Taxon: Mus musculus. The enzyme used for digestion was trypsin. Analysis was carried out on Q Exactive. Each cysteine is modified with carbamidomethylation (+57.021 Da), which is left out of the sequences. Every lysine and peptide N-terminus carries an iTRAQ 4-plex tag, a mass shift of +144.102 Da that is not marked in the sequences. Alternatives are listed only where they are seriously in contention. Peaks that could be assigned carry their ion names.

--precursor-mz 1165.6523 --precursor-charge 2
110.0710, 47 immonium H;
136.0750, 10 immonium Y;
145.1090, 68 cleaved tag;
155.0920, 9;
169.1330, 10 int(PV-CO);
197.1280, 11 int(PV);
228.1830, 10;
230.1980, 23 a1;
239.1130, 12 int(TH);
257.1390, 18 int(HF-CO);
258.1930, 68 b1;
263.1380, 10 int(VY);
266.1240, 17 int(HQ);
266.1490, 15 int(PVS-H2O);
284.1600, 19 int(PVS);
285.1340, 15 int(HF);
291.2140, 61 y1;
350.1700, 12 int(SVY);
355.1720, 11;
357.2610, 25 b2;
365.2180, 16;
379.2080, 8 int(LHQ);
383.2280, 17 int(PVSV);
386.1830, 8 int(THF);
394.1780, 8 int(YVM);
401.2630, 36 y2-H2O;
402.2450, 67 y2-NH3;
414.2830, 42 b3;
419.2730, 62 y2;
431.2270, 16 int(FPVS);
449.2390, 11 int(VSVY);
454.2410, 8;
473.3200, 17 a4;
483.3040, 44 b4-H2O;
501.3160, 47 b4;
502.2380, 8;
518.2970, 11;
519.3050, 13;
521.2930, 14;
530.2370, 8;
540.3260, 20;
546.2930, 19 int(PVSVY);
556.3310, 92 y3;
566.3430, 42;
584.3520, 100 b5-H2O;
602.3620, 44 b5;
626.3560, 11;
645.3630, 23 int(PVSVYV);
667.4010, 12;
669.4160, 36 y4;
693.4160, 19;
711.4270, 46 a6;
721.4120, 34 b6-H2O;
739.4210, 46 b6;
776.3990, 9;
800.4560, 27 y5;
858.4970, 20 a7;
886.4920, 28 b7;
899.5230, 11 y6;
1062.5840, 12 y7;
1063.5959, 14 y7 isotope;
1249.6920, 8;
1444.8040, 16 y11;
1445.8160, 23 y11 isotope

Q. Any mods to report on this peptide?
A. No.

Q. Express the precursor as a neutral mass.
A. The expression (m/z − 1.00728) × 2 evaluates to 2329.290 Da.

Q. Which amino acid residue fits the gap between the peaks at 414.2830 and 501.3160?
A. With a residue mass of 87.0320, serine (S) matches the gap of 87.0330.

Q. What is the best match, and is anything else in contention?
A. IVGSTHFPVSVYVMLHQK [0.99]